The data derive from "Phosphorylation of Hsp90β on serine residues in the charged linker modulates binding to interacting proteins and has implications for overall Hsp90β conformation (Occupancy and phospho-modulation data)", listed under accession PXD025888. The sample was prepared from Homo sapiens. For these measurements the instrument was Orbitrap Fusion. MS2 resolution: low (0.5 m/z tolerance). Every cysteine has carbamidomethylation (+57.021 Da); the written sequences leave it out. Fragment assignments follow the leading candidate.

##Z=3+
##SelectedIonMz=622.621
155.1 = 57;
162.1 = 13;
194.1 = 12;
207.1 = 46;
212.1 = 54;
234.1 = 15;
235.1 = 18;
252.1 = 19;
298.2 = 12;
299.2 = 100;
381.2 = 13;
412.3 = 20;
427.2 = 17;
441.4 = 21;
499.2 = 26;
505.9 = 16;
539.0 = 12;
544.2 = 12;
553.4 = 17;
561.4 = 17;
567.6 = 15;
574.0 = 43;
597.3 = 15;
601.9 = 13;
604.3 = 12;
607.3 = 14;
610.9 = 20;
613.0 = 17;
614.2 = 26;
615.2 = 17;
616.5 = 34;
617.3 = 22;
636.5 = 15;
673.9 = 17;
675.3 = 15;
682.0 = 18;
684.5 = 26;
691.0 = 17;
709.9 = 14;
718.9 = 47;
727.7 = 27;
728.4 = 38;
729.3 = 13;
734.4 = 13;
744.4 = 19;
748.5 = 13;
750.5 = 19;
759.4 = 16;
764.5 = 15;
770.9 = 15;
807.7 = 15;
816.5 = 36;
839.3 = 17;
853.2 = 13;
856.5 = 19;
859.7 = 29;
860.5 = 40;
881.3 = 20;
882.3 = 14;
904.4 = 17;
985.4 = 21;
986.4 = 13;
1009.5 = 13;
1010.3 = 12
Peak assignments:
- 155.1: y1 +K[+8.0142]
- 212.1: y2 +G
- 299.2: y3 +S
- 412.3: y4 +I
- 499.2: y5 +S
- 614.2: y6 +D
- 728.4: y7 +N
- 985.4: y9 +EQ
- 691.0: y12^2 +EEH
- 816.5: y14^2 +DK[+8.0142]
- 574.0: y15^3 +S
- 235.1: b2 +FS
- 744.4: b6
- 881.3: b7 +H
- 441.4: b7^2
- 505.9: b8^2 +E
- 684.5: b11^2 +QND
- 727.7: b12^2 +S
- 194.1: y2-18
- 718.9: b12-18^2
- 207.1: a2
- 597.3: b5-18 or y6-17
- 856.5: y8 or b15^2
- 616.5: precursor-18^3
- 729.3: y7 isotope
- 882.3: b7 isotope
- 986.4: y9 isotope
Top hit: FSDK[+8.0142]EEHEQNDSISGK[+8.0142]
Estimated confidence: 99%
Elemental formula: C64[13C]12H116N18[15N]4O32
Intensity explained: 57%
Cleavages seen: 13 of 15
Protein's organism: Homo sapiens
Precursor neutral mass: 1864.841 Da
Stretches of unproven order: D3-K4